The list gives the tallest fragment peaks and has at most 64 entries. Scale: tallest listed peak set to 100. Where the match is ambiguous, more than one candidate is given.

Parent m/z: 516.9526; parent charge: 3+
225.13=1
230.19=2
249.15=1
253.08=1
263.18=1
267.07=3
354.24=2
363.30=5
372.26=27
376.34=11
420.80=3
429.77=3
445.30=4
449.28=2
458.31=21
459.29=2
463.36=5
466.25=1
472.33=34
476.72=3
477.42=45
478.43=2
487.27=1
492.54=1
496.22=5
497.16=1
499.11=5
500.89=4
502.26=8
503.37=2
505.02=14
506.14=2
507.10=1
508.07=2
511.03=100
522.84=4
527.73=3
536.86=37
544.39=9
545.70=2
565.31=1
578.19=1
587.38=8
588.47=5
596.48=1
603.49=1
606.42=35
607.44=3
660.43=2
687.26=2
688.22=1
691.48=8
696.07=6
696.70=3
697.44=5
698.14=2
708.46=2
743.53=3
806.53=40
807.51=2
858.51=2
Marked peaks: {"y1": 376.34, "y2": 477.42, "y3": 606.42, "y4": 743.53, "y4++": 372.26, "y5": 858.51, "y5++": 429.77, "b2": 445.30, "b3": 544.39, "b4": 691.48, "b5": 806.53, "b6++": 472.33, "b7++": 536.86, "b8++": 587.38, "y5-H2O++": 420.80, "prec-H2O+++": 511.03, "y2 M+1": 478.43, "y3 M+1": 607.44, "b5 M+1": 807.51}
Proposed peptides: {"[TMT6plex]-SQVFDHETK[TMT6plex]": "99%"}
Modifications: a TMT 6/10/11-plex tag on the N-terminus and a TMT 6/10/11-plex tag on K9
Backbone bonds with an ion: 7 of 8
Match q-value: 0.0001
Protein: Probable RNA-binding protein 19 (RBM19, Q9Y4C8)
Neutral mass: 1547.836 Da
Order taken from the database: S1-Q2

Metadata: The analysed material came from Homo sapiens. Sample details: run type: fraction series; strain: Jurkat; material: cells; health: T-cell acute lymphoblastic leukemia cell line; time: 4 hours; tmt channels: vehicle (DMSO) x3, ALV1 1 µM, ALV2 1 µM; fraction: 21. Digestion: trypsin. Data were collected with CID fragmentation on Orbitrap Fusion Lumos. MS2 resolution: low (0.5 m/z tolerance).